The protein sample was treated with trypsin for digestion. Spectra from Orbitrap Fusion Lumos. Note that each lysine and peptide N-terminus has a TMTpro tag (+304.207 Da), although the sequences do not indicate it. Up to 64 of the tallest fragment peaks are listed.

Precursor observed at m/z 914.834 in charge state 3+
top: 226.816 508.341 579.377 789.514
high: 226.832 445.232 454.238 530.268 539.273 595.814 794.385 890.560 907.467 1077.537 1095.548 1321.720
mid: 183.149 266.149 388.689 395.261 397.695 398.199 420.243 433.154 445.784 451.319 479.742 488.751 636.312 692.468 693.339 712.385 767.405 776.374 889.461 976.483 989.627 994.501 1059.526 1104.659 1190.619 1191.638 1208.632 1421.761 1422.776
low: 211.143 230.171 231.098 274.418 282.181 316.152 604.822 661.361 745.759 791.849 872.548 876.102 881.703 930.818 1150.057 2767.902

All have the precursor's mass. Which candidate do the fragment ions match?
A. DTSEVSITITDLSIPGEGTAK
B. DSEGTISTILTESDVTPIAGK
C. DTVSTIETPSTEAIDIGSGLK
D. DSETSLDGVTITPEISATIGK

DSEGTISTILTESDVTPIAGK, candidate B. b and y ions that find a matching peak: 2 for A, 20 for B, 2 for C and 4 for D.

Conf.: 99%
Annotation: 789.514 (y5) | 579.377 (y3) | 508.341 (y2) | 794.385 (b5) | 890.560 (y6) | 907.467 (b6) | 1077.537 (b8-18) | 1095.548 (b8) | 1321.720 (b10) | 1208.632 (b9) | 395.261 (y5^2) | 776.374 (b5-18) | 451.319 (y1) | 1190.619 (b9-18) | 994.501 (b7) | 183.149 (int(PI-28)) | 1422.776 (b11) | 636.312 (b3) | 445.784 (y6^2) | 976.483 (b7-18) | 889.461 (b6-18) | 433.154 (int(TESD)) | 420.243 (b1) | 1104.659 (y8) | 692.468 (y4) | 989.627 (y7) | 693.339 (b4) | 282.181 (int(PIA)) | 211.143 (int(PI)) | 316.152 (int(DVT)) | 872.548 (y6-18) | 231.098 (int(TE))